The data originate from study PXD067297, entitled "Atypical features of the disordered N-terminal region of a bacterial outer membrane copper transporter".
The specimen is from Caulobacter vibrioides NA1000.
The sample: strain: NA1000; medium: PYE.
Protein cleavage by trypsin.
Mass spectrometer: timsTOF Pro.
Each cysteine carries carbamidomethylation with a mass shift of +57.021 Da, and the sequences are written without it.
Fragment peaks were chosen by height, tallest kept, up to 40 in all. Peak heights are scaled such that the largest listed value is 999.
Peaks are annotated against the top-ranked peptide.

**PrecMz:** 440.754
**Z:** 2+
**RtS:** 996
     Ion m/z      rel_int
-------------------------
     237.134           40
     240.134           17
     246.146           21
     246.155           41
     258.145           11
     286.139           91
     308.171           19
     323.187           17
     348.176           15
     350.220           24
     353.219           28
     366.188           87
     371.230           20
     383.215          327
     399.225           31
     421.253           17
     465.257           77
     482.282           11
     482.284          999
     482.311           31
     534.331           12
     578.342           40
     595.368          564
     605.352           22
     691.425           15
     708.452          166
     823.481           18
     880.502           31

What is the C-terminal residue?
Residue: arginine (R).

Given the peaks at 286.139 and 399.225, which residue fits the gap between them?
The gap comes to 113.086. The residue that fits is leucine or isoleucine (L/I), residue mass 113.084.

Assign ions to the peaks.
246.16 [y2 +AR] | 383.22 [y3 +H] | 482.28 [y4 +V] | 595.37 [y5 +I] | 708.45 [y6 +L] | 823.48 [y7 +D] | 286.14 [b3 +GDL] | 399.23 [b4 +I] | 366.19 [y3-NH3] | 465.26 [y4-NH3] | 578.34 [y5-NH3] | 691.43 [y6-NH3] | 258.15 [a3] | 371.23 [a4] | 880.50 [parent] | 237.13 [internal VH] | 308.17 [internal VHA] | 350.22 [internal IVH] | 421.25 [internal IVHA]

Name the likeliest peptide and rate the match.
GDLIVHAR
Posterior probability: 99%
Other contenders: none close

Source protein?
OmpW family outer membrane cation channel (ompW, A0A0H3C811), residues 30 to 37.

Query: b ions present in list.
b3 and b4.

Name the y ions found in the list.
y2, y3, y4, y5, y6 and y7.

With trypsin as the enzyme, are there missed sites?
No missed cleavages.